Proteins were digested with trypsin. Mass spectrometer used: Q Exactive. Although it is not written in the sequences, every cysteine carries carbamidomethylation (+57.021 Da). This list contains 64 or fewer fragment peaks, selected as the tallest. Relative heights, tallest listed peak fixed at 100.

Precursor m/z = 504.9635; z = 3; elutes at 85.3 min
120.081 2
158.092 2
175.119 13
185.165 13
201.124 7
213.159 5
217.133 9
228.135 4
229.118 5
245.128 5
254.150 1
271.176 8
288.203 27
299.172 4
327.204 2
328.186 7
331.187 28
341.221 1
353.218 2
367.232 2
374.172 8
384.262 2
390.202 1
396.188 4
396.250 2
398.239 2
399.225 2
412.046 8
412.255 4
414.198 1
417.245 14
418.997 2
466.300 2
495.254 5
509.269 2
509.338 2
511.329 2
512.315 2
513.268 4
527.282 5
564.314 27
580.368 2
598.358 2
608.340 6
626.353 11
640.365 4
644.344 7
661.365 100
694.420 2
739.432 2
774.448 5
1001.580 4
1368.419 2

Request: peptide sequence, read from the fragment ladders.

The neutral mass is 1511.869 Da for the 3+ precursor at m/z 504.9635.

The y ions, taken from the C-terminus, build up from water plus a proton (19.018):
y1 175.119: +156.101 = R
y2 288.203: +113.084 = L/I
y3 417.245: +129.042 = E
y4 564.314: +147.069 = F
y5 661.365: +97.051 = P
y6 774.448: +113.083 = L/I
y? 1001.580: +227.132 = a mass that would fit A + R, or L/I + N, or Q + V
What remains between the final y ion and the whole peptide (MH+)? 511.30 = a gap, not read here

b series, N-terminal end first, starting from the mass of a proton (1.007):
b2 213.159: +212.152 = a mass that would fit L/I + V
b3 328.186: +115.027 = D
b? 626.353: +298.167 = a gap, not read here
b? 739.432: +113.079 = L/I

Across the two ladders, b 328.186 to the complement of y 1001.580: 184.12 = a mass that would fit A + L/I
Across the two ladders, b 626.353 to the complement of y 1001.580: 114.05 = a gap consistent with N, or G + G

What the steps support is {212.152}D{184.12}{114.05}LLPFELR; they leave the rest open. Leu and Ile weigh the same, so both are written L.

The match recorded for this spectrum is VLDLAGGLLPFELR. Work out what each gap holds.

212.152 Da is VL, whose residues add up to 212.152.
184.12 Da is LA, whose residues add up to 184.121.
114.05 Da is GG, whose residues add up to 114.043.
The whole peptide comes to 1511.871 Da, against 1511.869 measured.

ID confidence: very strong
Fragment assignments: 175.119 y1, 288.203 y2, 417.245 y3, 564.314 y4, 661.365 y5, 331.187 y5(2+), 774.448 y6, 1001.580 y9, 213.159 b2, 328.186 b3, 626.353 b7, 739.432 b8, 158.092 y1-NH3, 271.176 y2-NH3, 644.344 y5-NH3, 608.340 b7-H2O, 185.165 a2, 598.358 a7, 201.124 int(LD-CO), 217.133 int(PF-CO), 228.135 int(GGL), 229.118 int(LD), 245.128 int(PF), 299.172 int(LAGG), 341.221 int(GGLL), 374.172 int(PFE), 390.202 int(FEL), 120.081 imm. F